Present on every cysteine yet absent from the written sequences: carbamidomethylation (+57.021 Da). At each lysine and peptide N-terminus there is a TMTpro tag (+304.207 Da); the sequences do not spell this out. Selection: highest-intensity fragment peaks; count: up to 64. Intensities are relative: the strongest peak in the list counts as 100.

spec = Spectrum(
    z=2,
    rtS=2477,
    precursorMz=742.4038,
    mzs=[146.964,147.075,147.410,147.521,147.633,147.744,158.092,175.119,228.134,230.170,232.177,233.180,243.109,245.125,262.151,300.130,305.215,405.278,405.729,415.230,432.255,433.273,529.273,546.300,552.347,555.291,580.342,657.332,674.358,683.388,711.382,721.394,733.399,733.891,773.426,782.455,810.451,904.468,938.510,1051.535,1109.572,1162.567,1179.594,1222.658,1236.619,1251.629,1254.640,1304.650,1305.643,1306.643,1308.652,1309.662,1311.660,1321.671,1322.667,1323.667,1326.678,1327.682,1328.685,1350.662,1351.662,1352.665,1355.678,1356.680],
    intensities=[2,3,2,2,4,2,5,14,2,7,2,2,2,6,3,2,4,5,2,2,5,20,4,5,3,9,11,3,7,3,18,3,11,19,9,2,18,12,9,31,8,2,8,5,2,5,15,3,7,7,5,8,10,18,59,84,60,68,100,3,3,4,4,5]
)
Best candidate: QFMVQNGLSR [near certain, 99%]
Chemical formula: C58[13C]7H107N17[15N]2O18S; Calculated monoisotopic mass: 1482.7938 Da; Precursor mass error: -0.5 ppm; Share of listed intensity explained: 31%; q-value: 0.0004; Neutral mass: 1482.793 Da; Cleavage: one end was not made by the enzyme; Stretches of unproven order: none
Fragment ions: y1-NH3 158.092; y1 175.119; y2-NH3 245.125; y2 262.151; int QNG 300.130; tag ion 305.215; a1 405.278; y4-NH3 415.230; y4 432.255; b1 433.273; y5-NH3 529.273; y5 546.300; a2 552.347; b2 580.342; y6-NH3 657.332; y6 674.358; a3 683.388; b3 711.382; p-H2O++ 733.399; p-NH3++ 733.891; y7 773.426; a4 782.455; b4 810.451; y8 904.468; b5 938.510; y9 1051.535; b7 1109.572; b8 1222.658

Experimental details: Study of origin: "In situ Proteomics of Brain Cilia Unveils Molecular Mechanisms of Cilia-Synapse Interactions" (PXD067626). This sample is of Mus musculus origin. Sample conditions: extract: streptavidin-enriched biotinylated proteins; fraction: fraction 10. enzyme=trypsin. Fragmented using HCD.